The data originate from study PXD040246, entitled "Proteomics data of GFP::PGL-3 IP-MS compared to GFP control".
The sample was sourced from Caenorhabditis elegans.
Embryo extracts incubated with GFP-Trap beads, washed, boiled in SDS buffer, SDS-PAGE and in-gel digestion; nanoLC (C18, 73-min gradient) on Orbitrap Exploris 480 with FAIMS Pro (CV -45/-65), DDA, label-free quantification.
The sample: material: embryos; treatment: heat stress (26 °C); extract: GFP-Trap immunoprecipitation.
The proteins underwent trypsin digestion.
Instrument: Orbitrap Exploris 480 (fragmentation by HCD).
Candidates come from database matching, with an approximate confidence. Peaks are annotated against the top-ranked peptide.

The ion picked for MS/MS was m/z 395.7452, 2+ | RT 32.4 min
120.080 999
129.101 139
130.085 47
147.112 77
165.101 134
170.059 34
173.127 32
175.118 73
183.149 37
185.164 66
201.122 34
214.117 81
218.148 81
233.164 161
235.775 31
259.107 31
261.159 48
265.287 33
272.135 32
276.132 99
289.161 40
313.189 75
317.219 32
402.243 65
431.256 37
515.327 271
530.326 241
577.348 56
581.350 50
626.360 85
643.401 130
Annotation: y1 = 147.112, y2 = 218.148, y3 = 317.219, y4 = 431.256, y5 = 530.326, y6 = 643.401, b2 = 261.159, y1-H2O = 129.101, y1-NH3 = 130.085, y2-NH3 = 201.122, b6-H2O = 626.360, a2 = 233.164, internal VN = 214.117, imm(F) = 120.080
Match: FLVNVAK 0.99
Calculated mass: 789.4749 Da
Precursor mass error: +1.2 ppm
From protein: Putative glutaminase 2 (glna-2, Q19013)
Taxon: Caenorhabditis elegans
Residues the ladder does not order: none